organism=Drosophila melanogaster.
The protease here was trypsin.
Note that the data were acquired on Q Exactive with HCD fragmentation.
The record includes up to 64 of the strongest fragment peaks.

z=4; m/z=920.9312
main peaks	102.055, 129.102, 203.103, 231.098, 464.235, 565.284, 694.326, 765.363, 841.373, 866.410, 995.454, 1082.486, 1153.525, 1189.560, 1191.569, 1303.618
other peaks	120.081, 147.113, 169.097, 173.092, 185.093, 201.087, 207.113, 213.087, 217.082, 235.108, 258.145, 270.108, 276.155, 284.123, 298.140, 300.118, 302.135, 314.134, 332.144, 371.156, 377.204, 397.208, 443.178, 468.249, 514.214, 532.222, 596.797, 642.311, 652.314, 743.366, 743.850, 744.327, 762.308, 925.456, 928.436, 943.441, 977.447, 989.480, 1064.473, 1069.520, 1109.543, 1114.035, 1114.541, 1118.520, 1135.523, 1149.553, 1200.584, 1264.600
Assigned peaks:
- y(1) +K, 147.113
- y(2) +E, 276.155
- y(3) +T, 377.204
- y(4) +S, 464.235
- y(5) +T, 565.284
- y(6) +E, 694.326
- y(7) +A, 765.363
- y(8) +T, 866.410
- y(9) +E, 995.454
- y(10) +S, 1082.486
- y(11) +A, 1153.525
- b(2) +TE, 231.098
- b(3) +T, 332.144
- b(5) +EA, 532.222
- b(9), 989.480
- b(10) +E, 1118.520
- b(11) +A, 1189.560
- b(14)^2 +PAE, 743.850
- b(21)^2, 1114.035
- b(22)^2 +A, 1149.553
- b(24)^2 +TE, 1264.600
- y(1)-H2O, 129.102
- y(2)-H2O, 258.145
- y(9)-H2O, 977.447
- y(10)-H2O, 1064.473
- b(2)-H2O, 213.087
- b(3)-H2O, 314.134
- b(4)-H2O, 443.178
- b(5)-H2O, 514.214
- b(23)-NH3^2, 1191.569
- a(2), 203.103
- AP internal, 169.097
- AT internal, 173.092
- EA internal, 201.087
- ES internal, 217.082
- TEA-H2O internal, 284.123
- EAP internal, 298.140
- TEA internal, 302.135
- VEAP internal, 397.208
- PAEVA internal, 468.249
- E immonium, 102.055
- b(21)^2 13C, 1114.541
Best match: TETEAETKVEAPAEVAKPESEATEASETAETSTEK [0.99]
Modified residues: none; Molecular formula: C151H246N38O68; Monoisotopic mass: 3679.6960 Da; Error: -0.1 ppm; Share of listed intensity explained: 71%; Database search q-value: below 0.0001; Protein: GM15464p (CG30122-RB, C7LAA5); Protein positions: 384-418